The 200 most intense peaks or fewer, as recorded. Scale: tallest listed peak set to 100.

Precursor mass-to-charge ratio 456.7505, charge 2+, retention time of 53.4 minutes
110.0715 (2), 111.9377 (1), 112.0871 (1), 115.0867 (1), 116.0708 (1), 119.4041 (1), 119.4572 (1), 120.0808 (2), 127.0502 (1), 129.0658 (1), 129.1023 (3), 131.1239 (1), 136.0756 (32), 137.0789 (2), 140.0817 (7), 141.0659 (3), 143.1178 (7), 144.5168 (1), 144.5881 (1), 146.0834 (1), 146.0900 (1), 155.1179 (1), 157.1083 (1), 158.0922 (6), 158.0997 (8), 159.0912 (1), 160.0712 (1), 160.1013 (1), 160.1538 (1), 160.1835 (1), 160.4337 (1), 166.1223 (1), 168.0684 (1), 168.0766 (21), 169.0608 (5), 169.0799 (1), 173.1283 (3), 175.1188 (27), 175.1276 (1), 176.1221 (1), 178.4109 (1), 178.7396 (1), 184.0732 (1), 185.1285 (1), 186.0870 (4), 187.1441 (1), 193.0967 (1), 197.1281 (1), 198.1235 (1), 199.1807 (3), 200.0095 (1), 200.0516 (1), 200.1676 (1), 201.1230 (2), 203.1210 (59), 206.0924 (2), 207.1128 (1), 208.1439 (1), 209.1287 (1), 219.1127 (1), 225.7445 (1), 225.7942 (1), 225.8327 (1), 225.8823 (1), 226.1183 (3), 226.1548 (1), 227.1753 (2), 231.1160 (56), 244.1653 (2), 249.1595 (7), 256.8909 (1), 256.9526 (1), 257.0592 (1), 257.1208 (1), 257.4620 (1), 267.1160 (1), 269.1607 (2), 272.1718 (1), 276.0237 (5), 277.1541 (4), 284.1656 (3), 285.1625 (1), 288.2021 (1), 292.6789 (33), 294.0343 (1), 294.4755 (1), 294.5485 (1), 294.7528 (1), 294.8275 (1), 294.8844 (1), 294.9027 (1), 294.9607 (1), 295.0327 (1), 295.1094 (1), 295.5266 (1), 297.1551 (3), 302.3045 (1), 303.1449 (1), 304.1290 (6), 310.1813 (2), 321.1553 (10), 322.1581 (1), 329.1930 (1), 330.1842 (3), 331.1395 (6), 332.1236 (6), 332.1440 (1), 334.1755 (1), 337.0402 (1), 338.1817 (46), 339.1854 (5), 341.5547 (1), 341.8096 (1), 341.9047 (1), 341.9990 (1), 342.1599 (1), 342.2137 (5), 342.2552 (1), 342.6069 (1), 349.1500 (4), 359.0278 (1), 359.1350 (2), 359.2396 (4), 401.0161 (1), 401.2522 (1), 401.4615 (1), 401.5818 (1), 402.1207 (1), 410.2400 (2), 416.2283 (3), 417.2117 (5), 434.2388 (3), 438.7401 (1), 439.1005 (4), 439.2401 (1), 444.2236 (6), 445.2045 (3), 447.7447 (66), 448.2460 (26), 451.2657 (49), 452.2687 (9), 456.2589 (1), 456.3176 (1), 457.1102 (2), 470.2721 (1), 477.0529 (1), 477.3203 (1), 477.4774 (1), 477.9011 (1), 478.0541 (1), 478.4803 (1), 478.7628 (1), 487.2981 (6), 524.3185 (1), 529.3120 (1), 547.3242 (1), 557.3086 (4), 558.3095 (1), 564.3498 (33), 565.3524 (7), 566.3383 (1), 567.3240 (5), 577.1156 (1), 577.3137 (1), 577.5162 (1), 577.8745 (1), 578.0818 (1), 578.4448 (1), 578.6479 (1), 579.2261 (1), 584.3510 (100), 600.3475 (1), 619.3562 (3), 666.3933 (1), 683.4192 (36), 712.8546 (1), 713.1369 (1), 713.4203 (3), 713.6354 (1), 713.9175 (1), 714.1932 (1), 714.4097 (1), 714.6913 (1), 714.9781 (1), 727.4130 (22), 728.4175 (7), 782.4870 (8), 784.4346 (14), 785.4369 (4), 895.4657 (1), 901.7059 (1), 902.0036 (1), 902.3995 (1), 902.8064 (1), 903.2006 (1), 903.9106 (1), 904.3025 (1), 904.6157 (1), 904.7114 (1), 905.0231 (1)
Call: QGYLIYR
Est. probability: 99%
Modifications: none; Intensity explained: 46%; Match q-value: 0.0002; Organism: Phaffia rhodozyma; Observed mass: 911.486 Da
Explained peaks: 112.0871 (imm(R-NH3)); 136.0756 (imm(Y)); 137.0789 (imm(Y) 13C); 157.1083 (y1-H2O); 158.0922 (a2); 168.0766 (b2-H2O); 169.0608 (b2-NH3); 169.0799 (b2-H2O 13C); 175.1188 (y1); 176.1221 (y1 13C); 186.0870 (b2); 199.1807 (int. LI-CO); 227.1753 (int. LI); 249.1595 (int. YL-CO); 277.1541 (int. YL); 321.1553 (a3); 322.1581 (a3 13C); 331.1395 (b3-H2O); 332.1236 (b3-NH3); 332.1440 (b3-H2O 13C); 334.1755 (int. GYL); 338.1817 (y2); 339.1854 (y2 13C); 349.1500 (b3); 434.2388 (y3-NH3); 444.2236 (b4-H2O); 445.2045 (b4-NH3); 447.7447 (parent-H2O(2+)); 448.2460 (parent-H2O(2+) 13C); 451.2657 (y3); 452.2687 (y3 13C); 547.3242 (y4-NH3); 557.3086 (b5-H2O); 558.3095 (b5-H2O 13C); 564.3498 (y4); 565.3524 (y4 13C); 727.4130 (y5); 728.4175 (y5 13C); 784.4346 (y6); 785.4369 (y6 13C)
Further peaks fit a co-eluting peptide: MVVPQALR, charge 2, m/z 457.27; its peaks: 231.1160 (b2); 288.2021 (y2); 330.1842 (b3); 359.2396 (y3); 487.2981 (y4); 584.3510 (y5); 683.4192 (y6); 782.4870 (y7)

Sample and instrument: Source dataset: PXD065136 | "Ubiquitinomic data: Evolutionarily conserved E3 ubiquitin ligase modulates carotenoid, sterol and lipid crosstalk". The sample was sourced from Phaffia rhodozyma. The sample: strain: CBS 6938; material: cells; time: 12 h culture; extract: K-ε-GG ubiquitin remnant peptide enrichment. Proteins were cut into peptides with trypsin. Spectra from Q Exactive HF-X, fragmentation method HCD.